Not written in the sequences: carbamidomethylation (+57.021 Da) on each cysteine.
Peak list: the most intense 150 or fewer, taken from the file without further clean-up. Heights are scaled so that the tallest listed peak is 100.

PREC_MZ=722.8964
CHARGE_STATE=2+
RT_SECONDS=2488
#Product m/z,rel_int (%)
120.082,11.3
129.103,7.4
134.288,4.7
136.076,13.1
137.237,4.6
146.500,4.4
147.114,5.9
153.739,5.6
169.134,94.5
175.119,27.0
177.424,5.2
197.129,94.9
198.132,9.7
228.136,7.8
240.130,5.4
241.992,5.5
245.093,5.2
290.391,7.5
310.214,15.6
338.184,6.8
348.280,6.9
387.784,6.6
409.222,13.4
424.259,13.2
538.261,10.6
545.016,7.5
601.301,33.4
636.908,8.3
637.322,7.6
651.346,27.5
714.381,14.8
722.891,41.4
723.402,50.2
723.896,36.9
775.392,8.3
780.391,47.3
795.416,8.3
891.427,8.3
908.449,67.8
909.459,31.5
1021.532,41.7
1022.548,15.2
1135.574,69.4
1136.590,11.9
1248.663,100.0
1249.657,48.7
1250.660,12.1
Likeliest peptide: PVLNLQELEAYR (99%)
Modified residues: none
Formula: C65H105N17O20
Precursor neutral mass: 1443.778 Da
Fragment matches: immonium Y at 136.076, a2 at 169.134, y1 at 175.119, b2 at 197.129, b2 isotope at 198.132, LN internal at 228.136, b3 at 310.214, y2 at 338.184, y3 at 409.222, b4 at 424.259, y4 at 538.261, y5 at 651.346, prec-NH3++ at 714.381, prec++ at 722.891, y6 at 780.391, y7-NH3 at 891.427, y7 at 908.449, y7 isotope at 909.459, y8 at 1021.532, y9 at 1135.574, y10 at 1248.663, y10 isotope at 1249.657, y10 2nd isotope at 1250.660

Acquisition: The origin of the sample is Homo sapiens. The fragmentation method was HCD.